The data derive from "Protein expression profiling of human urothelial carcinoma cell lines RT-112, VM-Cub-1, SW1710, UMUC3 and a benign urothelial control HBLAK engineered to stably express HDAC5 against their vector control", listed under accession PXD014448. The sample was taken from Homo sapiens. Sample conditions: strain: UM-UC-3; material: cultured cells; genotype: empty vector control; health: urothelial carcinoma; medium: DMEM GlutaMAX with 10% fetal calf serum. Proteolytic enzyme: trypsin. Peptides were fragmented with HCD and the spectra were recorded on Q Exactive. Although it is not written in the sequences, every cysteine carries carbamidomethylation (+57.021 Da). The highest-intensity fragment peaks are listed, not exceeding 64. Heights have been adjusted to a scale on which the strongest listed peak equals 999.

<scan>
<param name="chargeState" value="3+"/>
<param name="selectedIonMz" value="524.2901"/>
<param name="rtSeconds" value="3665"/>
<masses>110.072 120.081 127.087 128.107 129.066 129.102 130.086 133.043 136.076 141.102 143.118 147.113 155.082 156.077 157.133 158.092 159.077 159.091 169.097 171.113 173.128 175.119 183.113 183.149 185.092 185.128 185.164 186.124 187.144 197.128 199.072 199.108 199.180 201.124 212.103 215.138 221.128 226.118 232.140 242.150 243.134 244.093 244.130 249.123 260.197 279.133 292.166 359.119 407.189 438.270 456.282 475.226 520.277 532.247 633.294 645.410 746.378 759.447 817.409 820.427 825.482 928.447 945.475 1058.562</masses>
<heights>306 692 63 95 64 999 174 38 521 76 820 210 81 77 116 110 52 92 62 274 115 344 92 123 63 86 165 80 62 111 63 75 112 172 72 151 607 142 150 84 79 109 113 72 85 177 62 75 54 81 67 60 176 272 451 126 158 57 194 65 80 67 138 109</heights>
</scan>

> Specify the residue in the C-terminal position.
Arginine (R).

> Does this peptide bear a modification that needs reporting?
No.

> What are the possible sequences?
GLVDKLQALTGNEGR (prob. 0.99)

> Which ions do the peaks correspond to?
175.119 y1
232.140 y2
475.226 y4
532.247 y5
633.294 y6
746.378 y7
817.409 y8
945.475 y9
1058.562 y10
171.113 b2
825.482 b8
158.092 y1-NH3
928.447 y9-NH3
143.118 a2
456.282 internal-LVDK

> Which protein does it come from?
Anamorsin (CIAPIN1, Q6FI81), residues 27 to 41.

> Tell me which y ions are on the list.
y1, y2, y4, y5, y6, y7, y8, y9 and y10.

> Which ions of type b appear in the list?
b2 and b8.

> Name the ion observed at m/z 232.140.
What appears at m/z 232.140 is y2, namely the last 2 residues (GR), charge 1+.